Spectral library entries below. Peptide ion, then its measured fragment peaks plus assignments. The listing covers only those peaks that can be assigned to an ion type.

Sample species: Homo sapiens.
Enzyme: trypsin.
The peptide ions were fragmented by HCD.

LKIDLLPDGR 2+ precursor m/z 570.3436
pic 175.12 / 66 = y1
pic 183.15 / 72 = internal LP-CO
pic 211.14 / 71 = internal LP
pic 224.18 / 27 = b2-H2O
pic 225.16 / 42 = b2-NH3
pic 229.12 / 47 = internal ID
pic 232.14 / 615 = y2
pic 242.19 / 245 = b2
pic 337.26 / 50 = b3-H2O
pic 342.20 / 67 = internal IDL
pic 355.27 / 151 = b3
pic 427.19 / 123 = y4-NH3
pic 444.22 / 295 = y4
pic 470.30 / 72 = b4
pic 513.80 / 85 = y9++
pic 557.31 / 209 = y5
pic 583.39 / 78 = b5
pic 670.39 / 463 = y6
pic 696.47 / 78 = b6
pic 785.41 / 539 = y7
pic 898.50 / 999 = y8
pic 908.54 / 39 = b8
Confidence: 0.99